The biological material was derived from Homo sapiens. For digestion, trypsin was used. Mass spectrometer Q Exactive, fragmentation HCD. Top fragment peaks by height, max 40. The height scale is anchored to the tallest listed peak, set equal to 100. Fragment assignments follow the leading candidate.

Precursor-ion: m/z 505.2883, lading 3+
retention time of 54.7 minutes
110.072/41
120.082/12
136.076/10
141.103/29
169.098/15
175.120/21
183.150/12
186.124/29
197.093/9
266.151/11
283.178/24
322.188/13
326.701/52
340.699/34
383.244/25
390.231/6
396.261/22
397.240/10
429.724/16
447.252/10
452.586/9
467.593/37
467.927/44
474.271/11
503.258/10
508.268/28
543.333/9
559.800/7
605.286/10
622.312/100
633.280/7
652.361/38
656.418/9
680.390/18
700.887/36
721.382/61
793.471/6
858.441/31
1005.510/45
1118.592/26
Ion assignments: 175.120: y1 +R | 322.188: y2 +F | 508.268: y3 +W | 622.312: y4 +N | 721.382: y5 +V | 858.441: y6 +H | 429.724: y6 2+ | 1005.510: y7 +F | 503.258: y7 2+ | 1118.592: y8 +I | 559.800: y8 2+ | 652.361: y9 2+ +K[Carbamidomethyl] | 700.887: y10 2+ +P | 467.593: y10 3+ | 396.261: b3 +LPK[Carbamidomethyl] | 656.418: b5 +IF | 793.471: b6 +H | 397.240: b6 2+ | 605.286: y4-NH3 | 183.150: a2 | 283.178: int. PK[Carbamidomethyl] | 543.333: int. PK[Carbamidomethyl]IF | 680.390: int. PK[Carbamidomethyl]IFH | 110.072: imm H | 120.082: imm F | 467.927: y10 3+ M+1
Leading candidate: LPK[Carbamidomethyl]IFHVNWFR
Match confidence: probable, 90%
Mods: carbamidomethylation on K3
Calculated mass: 1512.8354 Da
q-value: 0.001